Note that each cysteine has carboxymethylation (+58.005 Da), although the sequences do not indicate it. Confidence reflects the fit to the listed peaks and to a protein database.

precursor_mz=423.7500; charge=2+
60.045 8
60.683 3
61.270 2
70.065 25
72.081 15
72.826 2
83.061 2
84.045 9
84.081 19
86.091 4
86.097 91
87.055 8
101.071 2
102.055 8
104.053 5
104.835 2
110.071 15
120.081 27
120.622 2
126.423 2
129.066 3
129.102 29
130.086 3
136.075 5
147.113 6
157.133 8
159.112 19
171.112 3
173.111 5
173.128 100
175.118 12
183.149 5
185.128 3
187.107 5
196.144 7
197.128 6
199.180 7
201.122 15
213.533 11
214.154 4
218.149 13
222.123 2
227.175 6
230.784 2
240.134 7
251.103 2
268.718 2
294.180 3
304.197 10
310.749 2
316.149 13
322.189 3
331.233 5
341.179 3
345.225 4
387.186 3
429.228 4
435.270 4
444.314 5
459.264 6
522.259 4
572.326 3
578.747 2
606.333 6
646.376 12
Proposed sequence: SLSDIIAK (prob. 95%)
Elemental formula: C37H67N9O13
Precursor mass error: -0.5 ppm
Matched intensity: 54%
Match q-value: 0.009
Observed mass: 845.485 Da
Order taken from the database: S1-L2, S3-D4
Ion assignments:
60.045: a1
84.081: imm K-NH3
86.097: imm L/I
129.102: y1-H2O
130.086: y1-NH3
147.113: y1
157.133: int IA-CO
173.128: a2
185.128: int IA
199.180: int II-CO
201.122: b2
218.149: y2
227.175: int II
316.149: int LSD
331.233: y3
444.314: y4
646.376: y6

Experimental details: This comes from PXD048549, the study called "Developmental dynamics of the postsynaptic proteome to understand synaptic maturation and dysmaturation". The study covers Callithrix jacchus and Mus musculus. Recorded for this sample: health: normal; time: adult; extract: postsynaptic density fraction. The peptides come from proteins digested with trypsin. The peptide ions were fragmented by HCD; the mass spectrometer was Q Exactive HF-X.